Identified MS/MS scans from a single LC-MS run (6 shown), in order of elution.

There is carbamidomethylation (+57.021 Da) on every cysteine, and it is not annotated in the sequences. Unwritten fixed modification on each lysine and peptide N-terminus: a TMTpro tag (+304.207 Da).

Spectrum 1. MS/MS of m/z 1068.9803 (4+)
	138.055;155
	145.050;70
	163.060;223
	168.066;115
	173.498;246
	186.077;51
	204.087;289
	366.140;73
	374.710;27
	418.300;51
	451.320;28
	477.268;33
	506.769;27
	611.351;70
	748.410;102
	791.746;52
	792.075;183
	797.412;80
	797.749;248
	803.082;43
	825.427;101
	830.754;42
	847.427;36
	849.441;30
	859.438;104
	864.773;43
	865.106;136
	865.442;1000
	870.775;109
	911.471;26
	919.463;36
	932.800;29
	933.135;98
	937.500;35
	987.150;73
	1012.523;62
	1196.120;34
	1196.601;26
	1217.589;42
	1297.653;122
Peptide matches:
* LMSTEASQNITYHCK with an N-glycan of about 1882 Da, composition not settled (confidence 90%)
Precursor neutral mass: 4271.892 Da
Fragment matches: 138.055: oxonium HexNAc fragment, 168.066: oxonium HexNAc-2H2O, 186.077: oxonium HexNAc-H2O, 204.087: oxonium HexNAc, 366.140: oxonium HexHexNAc, 374.710: y3^2+, 418.300: b1, 451.320: y1, 506.769: y5^2+, 611.351: y2, 748.410: y3, 797.749: Y0^3+, 865.442: Y1^3+, 911.471: y4, 933.135: Y2^3+, 937.500: b6, 987.150: Y3^3+, 1012.523: y5, 1196.120: Y0^2+, 1297.653: Y1^2+

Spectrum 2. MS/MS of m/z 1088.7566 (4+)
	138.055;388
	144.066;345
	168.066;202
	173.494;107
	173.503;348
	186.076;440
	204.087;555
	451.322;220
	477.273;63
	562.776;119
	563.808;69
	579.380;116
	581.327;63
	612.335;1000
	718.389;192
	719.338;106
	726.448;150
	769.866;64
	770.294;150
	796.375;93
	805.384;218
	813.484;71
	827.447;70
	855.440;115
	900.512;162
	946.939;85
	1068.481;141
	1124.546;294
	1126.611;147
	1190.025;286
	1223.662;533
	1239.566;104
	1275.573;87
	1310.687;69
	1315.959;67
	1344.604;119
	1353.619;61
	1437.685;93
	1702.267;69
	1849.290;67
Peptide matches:
* EFHHGPDPTDTAPGEQDQDVASSPPESSFQK with O-linked sugar of composition HexNAc2 (+406.159 Da); the site is not settled (confidence 90%)
Precursor neutral mass: 4350.997 Da
Fragment matches: 138.055: oxonium HexNAc fragment, 144.066: oxonium HexNAc fragment, 168.066: oxonium HexNAc-2H2O, 186.076: oxonium HexNAc-H2O, 204.087: oxonium HexNAc, 451.322: y1, 562.776: b7^2+, 563.808: y7^2+, 579.380: y2, 581.327: b2, 612.335: y8^2+, 718.389: b3, 719.338: b10^2+, 726.448: y3, 769.866: b11^2+, 796.375: b12-18^2+, 805.384: b12^2+, 813.484: y4, 827.447: a4, 855.440: b4, 900.512: y5, 946.939: b15^2+, 1068.481: b17^2+, 1124.546: b7, 1126.611: y7, 1190.025: b19^2+, 1223.662: y8, 1239.566: b20^2+, 1310.687: y9, 1315.959: Y0^3+, 1437.685: b10

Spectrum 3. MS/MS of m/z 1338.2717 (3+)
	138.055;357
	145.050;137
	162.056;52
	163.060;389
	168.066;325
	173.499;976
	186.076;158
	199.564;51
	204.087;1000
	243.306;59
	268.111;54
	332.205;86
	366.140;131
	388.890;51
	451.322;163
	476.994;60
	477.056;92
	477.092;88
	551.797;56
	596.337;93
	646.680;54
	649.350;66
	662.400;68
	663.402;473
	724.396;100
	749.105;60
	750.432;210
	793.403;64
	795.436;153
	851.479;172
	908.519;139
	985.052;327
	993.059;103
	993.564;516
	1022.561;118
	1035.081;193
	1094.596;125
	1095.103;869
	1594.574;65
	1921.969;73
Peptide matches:
* GAYQALN(HexNAc2Hex10)LTSPDK (confidence 90%)
PTMs: an N-glycan of composition HexNAc2Hex10 on N7
Calculated mass: 4011.7949 Da
Precursor error: -0.4 ppm
Intensity explained: 61%
Bonds covered: 9 of 12
Precursor neutral mass: 4011.793 Da
Fragment matches: 138.055: oxonium HexNAc fragment, 168.066: oxonium HexNAc-2H2O, 186.076: oxonium HexNAc-H2O, 204.087: oxonium HexNAc, 332.205: y3^2+, 366.140: oxonium HexHexNAc, 451.322: y1, 596.337: b3, 663.402: y3, 724.396: b4, 750.432: y4, 795.436: b5, 851.479: y5, 908.519: b6, 993.564: Y0^2+, 1022.561: b7, 1095.103: Y1^2+

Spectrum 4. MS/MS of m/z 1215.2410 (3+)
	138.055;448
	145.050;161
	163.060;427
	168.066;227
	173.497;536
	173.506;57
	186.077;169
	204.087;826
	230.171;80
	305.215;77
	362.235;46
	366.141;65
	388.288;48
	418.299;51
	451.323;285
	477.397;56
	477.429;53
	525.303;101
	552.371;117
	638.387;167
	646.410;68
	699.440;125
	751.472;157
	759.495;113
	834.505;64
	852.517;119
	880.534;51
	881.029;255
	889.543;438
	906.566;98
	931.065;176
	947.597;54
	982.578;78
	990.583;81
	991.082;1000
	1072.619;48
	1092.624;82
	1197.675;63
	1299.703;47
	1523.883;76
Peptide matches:
* GYLLTLN(HexNAc2Hex9)FTK picked at isotope +1 (confidence 90%)
PTMs: an N-glycan of composition HexNAc2Hex9 on N7
Calculated mass: 3641.6977 Da
Intensity explained: 63%
Bonds covered: 8 of 9
Protein: Lysosome-associated membrane glycoprotein 1 (Lamp1, P11438)
Position in protein: 91-100
Precursor neutral mass: 3642.701 Da (M+1 peak)
Fragment matches: 138.055: oxonium HexNAc fragment, 168.066: oxonium HexNAc-2H2O, 186.077: oxonium HexNAc-H2O, 204.087: oxonium HexNAc, 305.215: cleaved tag, 362.235: b1, 366.141: oxonium HexHexNAc, 451.323: y1, 525.303: b2, 552.371: y2, 638.387: b3, 699.440: y3, 751.472: b4, 834.505: b5-18, 852.517: b5, 889.543: Y0^2+, 947.597: b6-18, 991.082: Y1^2+, 1092.624: Y2^2+

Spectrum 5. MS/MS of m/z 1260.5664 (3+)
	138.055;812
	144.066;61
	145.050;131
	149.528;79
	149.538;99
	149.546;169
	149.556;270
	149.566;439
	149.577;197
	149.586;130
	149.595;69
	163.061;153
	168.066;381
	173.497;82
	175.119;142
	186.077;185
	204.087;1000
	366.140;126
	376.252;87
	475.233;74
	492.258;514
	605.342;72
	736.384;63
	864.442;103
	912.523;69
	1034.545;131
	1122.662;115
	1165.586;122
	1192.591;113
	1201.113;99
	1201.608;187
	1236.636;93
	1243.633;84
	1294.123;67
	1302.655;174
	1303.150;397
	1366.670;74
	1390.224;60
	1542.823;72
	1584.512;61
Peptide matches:
* AMN(HexNAc2Hex6)TSQVEAMGIQMLPGYR (confidence 90%)
PTMs: an N-glycan of composition HexNAc2Hex6 on N3
Calculated mass: 3778.6681 Da
Precursor error: +2.4 ppm
Intensity explained: 64%
Bonds covered: 8 of 18
Protein: Procollagen galactosyltransferase 1 (Colgalt1, Q8K297)
Position in protein: 374-392
Precursor neutral mass: 3778.677 Da
Fragment matches: 138.055: oxonium HexNAc fragment, 144.066: oxonium HexNAc fragment, 168.066: oxonium HexNAc-2H2O, 175.119: y1, 186.077: oxonium HexNAc-H2O, 204.087: oxonium HexNAc, 366.140: oxonium HexHexNAc, 376.252: b1, 475.233: y4-17, 492.258: y4, 605.342: y5, 736.384: y6, 864.442: y7, 1034.545: y9, 1165.586: b8, 1201.113: Y0^2+, 1201.608: Y0^2+ 13C, 1302.655: Y1^2+, 1303.150: Y1^2+ 13C

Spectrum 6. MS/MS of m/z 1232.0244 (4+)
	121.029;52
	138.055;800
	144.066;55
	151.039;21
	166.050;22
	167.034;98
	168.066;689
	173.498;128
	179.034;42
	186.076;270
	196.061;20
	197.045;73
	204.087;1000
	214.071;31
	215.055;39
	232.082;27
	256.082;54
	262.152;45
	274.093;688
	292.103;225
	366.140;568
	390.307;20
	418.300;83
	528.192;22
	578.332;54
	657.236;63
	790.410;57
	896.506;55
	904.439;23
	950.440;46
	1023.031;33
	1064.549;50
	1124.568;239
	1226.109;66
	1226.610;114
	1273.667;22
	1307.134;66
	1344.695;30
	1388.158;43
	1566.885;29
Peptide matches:
* LCPDCPLLAPLNDSR carrying about 2880 Da of N-glycan of unsettled composition (confidence 90%)
Precursor neutral mass: 4924.068 Da
Fragment matches: 138.055: oxonium HexNAc fragment, 144.066: oxonium HexNAc fragment, 168.066: oxonium HexNAc-2H2O, 186.076: oxonium HexNAc-H2O, 204.087: oxonium HexNAc, 262.152: y2, 366.140: oxonium HexHexNAc, 390.307: a1, 418.300: b1, 528.192: oxonium Hex2HexNAc, 578.332: b2, 790.410: b4, 950.440: b5, 1023.031: Y0^2+, 1124.568: Y1^2+, 1226.109: Y2^2+, 1226.610: Y2^2+ 13C, 1273.667: b8, 1307.134: Y3^2+, 1344.695: b9, 1388.158: Y4^2+

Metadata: The specimen is from Mus musculus. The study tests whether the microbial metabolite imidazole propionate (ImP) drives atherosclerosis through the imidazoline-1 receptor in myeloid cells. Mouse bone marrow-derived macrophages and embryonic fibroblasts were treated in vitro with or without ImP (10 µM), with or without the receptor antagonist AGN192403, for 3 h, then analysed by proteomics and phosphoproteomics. Enzymatic digestion was performed using trypsin. Instrument = Orbitrap Fusion; fragmentation = HCD.